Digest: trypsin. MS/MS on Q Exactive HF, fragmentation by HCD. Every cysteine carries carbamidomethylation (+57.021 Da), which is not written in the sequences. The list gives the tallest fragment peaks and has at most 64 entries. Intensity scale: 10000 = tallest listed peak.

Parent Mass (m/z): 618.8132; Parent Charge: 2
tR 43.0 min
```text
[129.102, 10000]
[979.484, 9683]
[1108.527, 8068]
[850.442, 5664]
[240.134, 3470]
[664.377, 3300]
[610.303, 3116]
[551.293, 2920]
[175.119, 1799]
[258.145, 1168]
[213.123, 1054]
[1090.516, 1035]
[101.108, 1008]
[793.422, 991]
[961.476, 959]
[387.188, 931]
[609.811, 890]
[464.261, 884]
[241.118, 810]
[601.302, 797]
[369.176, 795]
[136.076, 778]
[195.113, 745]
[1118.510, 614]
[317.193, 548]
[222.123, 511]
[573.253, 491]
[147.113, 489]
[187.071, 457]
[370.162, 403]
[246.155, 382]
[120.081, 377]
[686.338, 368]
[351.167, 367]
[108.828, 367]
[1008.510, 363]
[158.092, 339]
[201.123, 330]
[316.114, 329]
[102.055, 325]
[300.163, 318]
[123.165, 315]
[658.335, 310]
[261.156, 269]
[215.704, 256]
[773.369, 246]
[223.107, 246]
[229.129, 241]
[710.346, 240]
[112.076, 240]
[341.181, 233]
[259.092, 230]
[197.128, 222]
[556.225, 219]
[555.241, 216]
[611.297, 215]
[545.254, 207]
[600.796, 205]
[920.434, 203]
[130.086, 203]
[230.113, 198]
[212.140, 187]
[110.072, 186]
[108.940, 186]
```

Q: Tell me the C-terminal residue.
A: R = arginine.

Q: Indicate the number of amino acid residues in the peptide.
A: It contains 11 residues.

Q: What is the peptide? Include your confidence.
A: KEEGELSFAAR [0.99]

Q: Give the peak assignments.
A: 101.11: a1 | 102.06: immonium E | 120.08: immonium F | 158.09: y1-NH3 | 175.12: y1 | 187.07: EG internal | 201.12: LS internal | 229.13: y2-NH3 | 240.13: b2-H2O | 241.12: b2-NH3 | 246.16: y2 | 258.15: b2 | 259.09: EE internal | 316.11: EEG internal | 317.19: y3 | 369.18: b3-H2O | 370.16: b3-NH3 | 387.19: b3 | 464.26: y4 | 545.25: a5 | 551.29: y5 | 555.24: b5-H2O | 556.23: b5-NH3 | 573.25: b5 | 609.81: p-H2O 2+ | 610.30: p-NH3 2+ | 664.38: y6 | 686.34: b6 | 773.37: b7 | 793.42: y7 | 850.44: y8 | 920.43: b8 | 961.48: y9-H2O | 979.48: y9 | 1090.52: y10-H2O | 1108.53: y10